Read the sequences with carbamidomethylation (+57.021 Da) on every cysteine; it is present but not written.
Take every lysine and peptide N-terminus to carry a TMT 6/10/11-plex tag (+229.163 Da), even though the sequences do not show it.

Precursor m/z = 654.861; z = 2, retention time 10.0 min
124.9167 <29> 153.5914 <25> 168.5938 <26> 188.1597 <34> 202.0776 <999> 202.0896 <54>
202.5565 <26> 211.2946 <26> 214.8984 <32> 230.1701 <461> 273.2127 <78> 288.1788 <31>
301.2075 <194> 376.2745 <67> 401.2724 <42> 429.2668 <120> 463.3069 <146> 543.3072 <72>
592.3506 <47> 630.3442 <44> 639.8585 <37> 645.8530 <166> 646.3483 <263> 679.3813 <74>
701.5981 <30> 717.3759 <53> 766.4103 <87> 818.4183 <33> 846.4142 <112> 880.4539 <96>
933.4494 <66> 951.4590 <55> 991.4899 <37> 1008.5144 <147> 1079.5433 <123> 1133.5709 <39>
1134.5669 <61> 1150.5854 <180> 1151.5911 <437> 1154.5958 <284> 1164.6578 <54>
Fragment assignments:
ion	m/z
y1 +K	376.2745
y2 +S	463.3069
y3 +E	592.3506
y4 +S	679.3813
y5 +S	766.4103
y6 +N	880.4539
y7 +Q	1008.5144
b1 +A	301.2075
b2 +Q	429.2668
b3 +N	543.3072
b4 +S	630.3442
b5 +S	717.3759
b6 +E	846.4142
b7 +S	933.4494
y7-NH3	991.4899
a1	273.2127
a2	401.2724
a6	818.4183
parent-H2O++	645.8530
parent-NH3++	646.3483
cleaved tag	230.1701
Best match: AQNSSESK
Probability: 99%
Mods: only the fixed ones
Chemical formula: C48[13C]8H95N13[15N]2O20
Bond coverage: 7 of 7
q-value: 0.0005
Protein: Arc family DNA binding domain-containing protein (EU348_22110, A0A411DTL9)

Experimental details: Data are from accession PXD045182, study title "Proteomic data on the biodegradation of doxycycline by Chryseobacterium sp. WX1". The sample was sourced from Chryseobacterium sp. P567. Sample conditions: strain: WX1; material: cells; time: 24 h; medium: doxycycline degradation medium. The digestion used trypsin. Note that the data were acquired on Orbitrap Exploris 480 with HCD fragmentation.